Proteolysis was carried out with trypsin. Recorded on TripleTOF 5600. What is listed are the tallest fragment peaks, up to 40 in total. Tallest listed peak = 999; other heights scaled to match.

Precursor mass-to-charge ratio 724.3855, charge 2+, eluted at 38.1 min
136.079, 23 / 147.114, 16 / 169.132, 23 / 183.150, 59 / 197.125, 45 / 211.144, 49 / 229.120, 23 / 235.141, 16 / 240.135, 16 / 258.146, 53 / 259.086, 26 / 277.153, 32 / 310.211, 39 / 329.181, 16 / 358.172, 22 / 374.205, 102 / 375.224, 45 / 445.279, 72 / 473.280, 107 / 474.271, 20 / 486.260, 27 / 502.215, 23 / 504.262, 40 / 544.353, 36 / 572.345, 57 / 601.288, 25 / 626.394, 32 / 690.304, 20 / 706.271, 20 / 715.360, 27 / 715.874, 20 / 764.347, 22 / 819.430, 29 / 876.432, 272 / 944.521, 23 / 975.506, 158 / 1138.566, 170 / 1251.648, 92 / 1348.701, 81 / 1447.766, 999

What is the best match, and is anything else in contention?
1. VPLYVGSVEEVEK | firm

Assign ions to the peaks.
136.079 -> Y immonium, 147.114 -> y1, 169.132 -> a2, 183.150 -> internal PL-CO, 197.125 -> b2, 211.144 -> internal PL, 229.120 -> internal VE, 258.146 -> y2-H2O, 277.153 -> internal LY, 310.211 -> b3, 374.205 -> internal PLY, 375.224 -> y3, 445.279 -> a4, 473.280 -> b4, 486.260 -> y4-H2O, 504.262 -> y4, 544.353 -> a5, 572.345 -> b5, 715.360 -> y6-NH3, 715.874 -> prec-NH3(2+), 876.432 -> y8, 944.521 -> b9, 975.506 -> y9, 1138.566 -> y10, 1251.648 -> y11, 1348.701 -> y12, 1447.766 -> prec

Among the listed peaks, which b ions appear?
b2, b3, b4, b5 and b9.

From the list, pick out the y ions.
y1, y3, y4, y8, y9, y10, y11 and y12.